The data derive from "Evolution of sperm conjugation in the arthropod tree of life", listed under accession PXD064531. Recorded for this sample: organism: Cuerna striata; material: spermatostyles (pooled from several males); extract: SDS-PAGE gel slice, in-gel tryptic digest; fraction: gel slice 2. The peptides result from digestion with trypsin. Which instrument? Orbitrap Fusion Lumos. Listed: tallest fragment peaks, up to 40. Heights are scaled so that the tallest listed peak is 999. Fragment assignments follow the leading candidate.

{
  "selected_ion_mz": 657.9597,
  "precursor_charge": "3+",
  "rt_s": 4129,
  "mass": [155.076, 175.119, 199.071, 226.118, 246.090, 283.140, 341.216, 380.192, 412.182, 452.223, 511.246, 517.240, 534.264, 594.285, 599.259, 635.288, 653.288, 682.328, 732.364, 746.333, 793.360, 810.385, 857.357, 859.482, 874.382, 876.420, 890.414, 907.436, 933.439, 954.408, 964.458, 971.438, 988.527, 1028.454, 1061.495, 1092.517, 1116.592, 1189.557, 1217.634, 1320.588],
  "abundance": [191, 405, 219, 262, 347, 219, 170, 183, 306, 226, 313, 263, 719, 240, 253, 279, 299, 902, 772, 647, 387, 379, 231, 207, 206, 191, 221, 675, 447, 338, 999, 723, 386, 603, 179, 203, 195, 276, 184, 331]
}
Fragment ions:
175.119 → y1
199.071 → b2-H2O
226.118 → int. PGA
283.140 → int. QGP
380.192 → int. PGPGA
452.223 → y3
517.240 → int. PGAYQ
599.259 → y4
653.288 → b8
682.328 → y5-CH4SO
746.333 → y5
810.385 → y6-CH4SO
857.357 → y6-NH3
874.382 → y6
907.436 → y7-CH4SO
954.408 → y7-NH3
964.458 → y8-CH4SO
971.438 → y7
1028.454 → y8
1092.517 → y9-CH4SO
Sequences that fit:
* DTGPGPGAYQGPQFM[Oxidation]NYR - high, 90%
Mass error: -0.4 ppm | Intensity explained: 57% | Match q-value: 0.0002
Another precursor seems to contribute: MNVLGHMQQGGSPTPFDR/3 at m/z 657.98, with b2 246.090, y4 534.264, y6 732.364, y8 876.420, y9 933.439, y10 1061.495, y11 1189.557